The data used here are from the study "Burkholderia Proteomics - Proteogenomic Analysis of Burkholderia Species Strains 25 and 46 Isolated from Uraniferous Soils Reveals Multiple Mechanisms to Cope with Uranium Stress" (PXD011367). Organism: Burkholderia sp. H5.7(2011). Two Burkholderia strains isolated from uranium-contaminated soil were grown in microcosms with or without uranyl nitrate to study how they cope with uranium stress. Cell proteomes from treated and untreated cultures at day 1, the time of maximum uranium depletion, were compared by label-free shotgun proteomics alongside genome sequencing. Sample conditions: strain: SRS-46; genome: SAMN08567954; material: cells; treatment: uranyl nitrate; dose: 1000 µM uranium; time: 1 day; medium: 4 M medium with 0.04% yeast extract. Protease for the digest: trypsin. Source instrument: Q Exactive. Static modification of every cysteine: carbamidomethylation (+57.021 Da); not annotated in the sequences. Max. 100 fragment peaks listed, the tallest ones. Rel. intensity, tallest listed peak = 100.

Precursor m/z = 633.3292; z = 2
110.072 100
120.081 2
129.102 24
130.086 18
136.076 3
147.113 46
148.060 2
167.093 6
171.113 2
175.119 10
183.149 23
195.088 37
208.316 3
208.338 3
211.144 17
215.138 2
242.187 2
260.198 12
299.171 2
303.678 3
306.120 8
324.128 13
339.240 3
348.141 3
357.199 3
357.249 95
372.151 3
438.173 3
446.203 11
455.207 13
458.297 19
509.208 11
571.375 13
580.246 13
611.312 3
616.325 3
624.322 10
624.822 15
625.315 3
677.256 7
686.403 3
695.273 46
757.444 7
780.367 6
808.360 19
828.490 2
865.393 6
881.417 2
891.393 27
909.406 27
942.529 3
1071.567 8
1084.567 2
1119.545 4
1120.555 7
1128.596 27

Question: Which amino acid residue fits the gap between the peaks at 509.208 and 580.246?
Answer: Peak-to-peak difference 71.038; matches alanine (A), residue mass 71.037.

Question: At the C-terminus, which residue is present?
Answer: K (lysine).

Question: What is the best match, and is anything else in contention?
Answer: HGENAADITPLK
Assignment confidence: very strong, 99%
Could also be: none

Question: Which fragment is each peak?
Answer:
110.072 → imm. H
129.102 → y1-H2O
130.086 → y1-NH3
147.113 → y1
167.093 → a2
183.149 → int(PL-CO)
195.088 → b2
211.144 → int(PL)
215.138 → int(IT)
242.187 → y2-H2O
260.198 → y2
306.120 → b3-H2O
324.128 → b3
339.240 → y3-H2O
348.141 → b7^2
357.249 → y3
372.151 → int(GENA)
438.173 → b4
446.203 → b9-H2O^2
455.207 → b9^2
458.297 → y4
509.208 → b5
571.375 → y5
580.246 → b6
624.322 → p-H2O^2
686.403 → y6
695.273 → b7
757.444 → y7
780.367 → a8
808.360 → b8
828.490 → y8
881.417 → a9
891.393 → b9-H2O
909.406 → b9
942.529 → y9
1071.567 → y10
1119.545 → b11
1128.596 → y11

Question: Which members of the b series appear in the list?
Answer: b2, b3, b4, b5, b6, b7, b8, b9 and b11.

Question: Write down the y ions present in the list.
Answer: y1, y2, y3, y4, y5, y6, y7, y8, y9, y10 and y11.